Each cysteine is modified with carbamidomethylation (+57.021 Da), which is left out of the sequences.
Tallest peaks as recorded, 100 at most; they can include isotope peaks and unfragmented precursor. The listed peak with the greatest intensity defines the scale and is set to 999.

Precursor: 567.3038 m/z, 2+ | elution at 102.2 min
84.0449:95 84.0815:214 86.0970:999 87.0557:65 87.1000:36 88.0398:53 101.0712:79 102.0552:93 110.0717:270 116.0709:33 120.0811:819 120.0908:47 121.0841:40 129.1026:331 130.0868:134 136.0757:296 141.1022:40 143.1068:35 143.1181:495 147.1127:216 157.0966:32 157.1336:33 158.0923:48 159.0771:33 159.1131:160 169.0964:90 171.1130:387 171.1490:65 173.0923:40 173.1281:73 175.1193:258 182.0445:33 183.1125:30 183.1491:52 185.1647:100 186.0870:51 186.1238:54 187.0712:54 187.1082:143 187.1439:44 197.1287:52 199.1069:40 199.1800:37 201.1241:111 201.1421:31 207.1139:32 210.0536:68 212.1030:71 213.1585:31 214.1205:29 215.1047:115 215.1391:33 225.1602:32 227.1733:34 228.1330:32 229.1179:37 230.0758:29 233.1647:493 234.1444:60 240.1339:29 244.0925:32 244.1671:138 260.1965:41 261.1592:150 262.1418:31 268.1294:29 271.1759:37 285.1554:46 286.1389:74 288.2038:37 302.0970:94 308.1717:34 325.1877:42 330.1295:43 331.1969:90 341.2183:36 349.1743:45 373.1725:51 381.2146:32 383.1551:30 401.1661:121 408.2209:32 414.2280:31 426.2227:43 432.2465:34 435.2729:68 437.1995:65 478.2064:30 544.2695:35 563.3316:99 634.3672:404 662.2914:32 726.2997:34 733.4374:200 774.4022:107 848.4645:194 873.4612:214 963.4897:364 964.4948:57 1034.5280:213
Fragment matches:
y1: 175.1193
y2: 288.2038
y3: 435.2729
y4: 563.3316
y5: 634.3672
y6: 733.4374
y7: 848.4645
y8: 963.4897
y9: 1034.5280
b2: 171.1130
b3: 286.1389
b4: 401.1661
y1-NH3: 158.0923
y2-NH3: 271.1759
b3-H2O: 268.1294
b4-H2O: 383.1551
a2: 143.1181
a4: 373.1725
AD-CO internal: 159.0771
AD internal: 187.0712
DV-CO internal: 187.1082
DV internal: 215.1047
FI-CO internal: 233.1647
FI internal: 261.1592
ADD internal: 302.0970
DDV internal: 330.1295
Q-NH3 immonium: 84.0449
L/I immonium: 86.0970
D immonium: 88.0398
Q immonium: 101.0712
F immonium: 120.0811
L/I immonium M+1: 87.1000
F immonium M+1: 121.0841
y8 M+1: 964.4948
Putative IDs:
1. VADDVAQFIR, 99%
Mods: none
Mass error: +4.7 ppm
Intensity explained: 58%
Bond coverage: 9 of 9
Source protein: Vacuolar protein sorting-associated protein 45 (vps-45, H2KYN0)
Species: Caenorhabditis elegans

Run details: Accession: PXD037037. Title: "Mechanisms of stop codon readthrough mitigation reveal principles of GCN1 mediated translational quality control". Organisms in this study: Caenorhabditis elegans and Homo sapiens. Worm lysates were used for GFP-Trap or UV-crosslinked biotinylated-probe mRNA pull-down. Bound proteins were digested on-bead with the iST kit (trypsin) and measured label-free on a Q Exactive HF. The proteins were cleaved with trypsin. Fragmentation by HCD; spectra measured on Q Exactive HF.